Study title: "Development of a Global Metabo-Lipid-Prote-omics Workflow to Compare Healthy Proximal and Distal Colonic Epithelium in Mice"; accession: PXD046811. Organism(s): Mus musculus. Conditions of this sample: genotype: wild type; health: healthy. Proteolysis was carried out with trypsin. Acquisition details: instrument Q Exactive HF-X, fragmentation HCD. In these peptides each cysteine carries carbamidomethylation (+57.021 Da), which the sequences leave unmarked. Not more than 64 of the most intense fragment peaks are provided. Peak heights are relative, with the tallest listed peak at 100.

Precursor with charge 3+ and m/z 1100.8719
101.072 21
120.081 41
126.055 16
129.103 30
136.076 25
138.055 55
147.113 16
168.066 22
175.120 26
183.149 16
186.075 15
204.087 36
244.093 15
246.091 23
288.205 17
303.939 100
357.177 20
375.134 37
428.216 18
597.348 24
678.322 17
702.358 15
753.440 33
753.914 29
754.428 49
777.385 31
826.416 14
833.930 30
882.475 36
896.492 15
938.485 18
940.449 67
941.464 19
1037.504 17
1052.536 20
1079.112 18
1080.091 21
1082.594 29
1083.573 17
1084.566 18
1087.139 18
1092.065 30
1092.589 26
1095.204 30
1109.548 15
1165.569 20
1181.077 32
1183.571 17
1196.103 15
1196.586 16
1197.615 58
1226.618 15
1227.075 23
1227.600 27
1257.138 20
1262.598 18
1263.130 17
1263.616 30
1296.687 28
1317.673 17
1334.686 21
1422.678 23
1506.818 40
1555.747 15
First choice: TGNKYNVYPTYDFACPIVDSIEGVTHALR, probability 0.99
Modifications: only the fixed ones | Molecular formula: C148H222N38O46S | Theoretical neutral mass: 3299.5921 Da | Bonds covered: 14 of 28 | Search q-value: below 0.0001 | Precursor neutral mass: 3299.594 Da | Order taken from the database: T1-N6, T10-A14, P16-I17, S20-I21, G23-V24, T25-A27
Ion assignments:
101.072 21 ?
120.081 41 imm(F)
126.055 16 ?
129.103 30 ?
136.076 25 imm(Y)
138.055 55 ?
147.113 16 ?
168.066 22 ?
175.120 26 y(1)
183.149 16 ?
186.075 15 ?
204.087 36 ?
244.093 15 ?
246.091 23 ?
288.205 17 y(2)
303.939 100 ?
357.177 20 ?
375.134 37 ?
428.216 18 ?
597.348 24 y(5)
678.322 17 b(6)
702.358 15 ?
753.440 33 y(7)
753.914 29 y(14)^2
754.428 49 ?
777.385 31 b(7)
826.416 14 ?
833.930 30 y(15)^2
882.475 36 y(8)
896.492 15 ?
938.485 18 ?
940.449 67 b(8)
941.464 19 ?
1037.504 17 b(9)
1052.536 20 ?
1079.112 18 ?
1080.091 21 ?
1082.594 29 y(10)
1083.573 17 ?
1084.566 18 ?
1087.139 18 ?
1092.065 30 ?
1092.589 26 ?
1095.204 30 parent-17^3
1109.548 15 ?
1165.569 20 ?
1181.077 32 y(21)^2
1183.571 17 ?
1196.103 15 ?
1196.586 16 ?
1197.615 58 y(11)
1226.618 15 ?
1227.075 23 ?
1227.600 27 ?
1257.138 20 ?
1262.598 18 y(22)^2
1263.130 17 ?
1263.616 30 ?
1296.687 28 y(12)
1317.673 17 ?
1334.686 21 ?
1422.678 23 ?
1506.818 40 y(14)
1555.747 15 ?